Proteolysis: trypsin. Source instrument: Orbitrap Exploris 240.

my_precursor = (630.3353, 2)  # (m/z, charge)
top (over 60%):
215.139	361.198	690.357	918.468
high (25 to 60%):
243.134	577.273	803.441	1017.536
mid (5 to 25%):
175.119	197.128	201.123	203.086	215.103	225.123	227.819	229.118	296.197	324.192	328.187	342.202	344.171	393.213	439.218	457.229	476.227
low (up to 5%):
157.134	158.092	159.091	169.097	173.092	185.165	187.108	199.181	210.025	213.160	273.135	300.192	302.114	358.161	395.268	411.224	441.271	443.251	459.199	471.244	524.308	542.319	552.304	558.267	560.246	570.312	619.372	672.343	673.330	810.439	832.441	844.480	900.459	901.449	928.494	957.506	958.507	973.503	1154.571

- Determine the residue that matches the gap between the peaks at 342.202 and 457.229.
  Between the peaks lies a gap of 115.027, matching aspartate (D), for which the residue mass is 115.027.

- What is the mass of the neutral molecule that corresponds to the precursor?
  Take the m/z, subtract 1.00728, multiply what remains by 2, and you get 1258.656 Da.

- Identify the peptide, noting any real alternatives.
  ELVDIITDWR
Confidence: 0.99
Competing matches: none found

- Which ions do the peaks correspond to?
  y1 175.119; y2 361.198; y3 476.227; y4 577.273; y5 690.357; y6 803.441; y7 918.468; y8 1017.536; b2 243.134; b3 342.202; b4 457.229; b5 570.312; y1-17 158.092; y2-17 344.171; y3-17 459.199; y4-17 560.246; y5-18 672.343; y5-17 673.330; y7-18 900.459; y7-17 901.449; b2-18 225.123; b3-18 324.192; b4-18 439.218; b5-18 552.304; a2 215.139; a5 542.319; int. LV-28 185.165; int. VD-28 187.108; int. DI-28 201.123; int. LV 213.160; int. VD 215.103; int. DI 229.118; int. DW 302.114; int. LVD 328.187; int. LVDI 441.271; int. DIIT 443.251; imm W 159.091

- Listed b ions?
  b2, b3, b4 and b5.

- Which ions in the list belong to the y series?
  y1, y2, y3, y4, y5, y6, y7 and y8.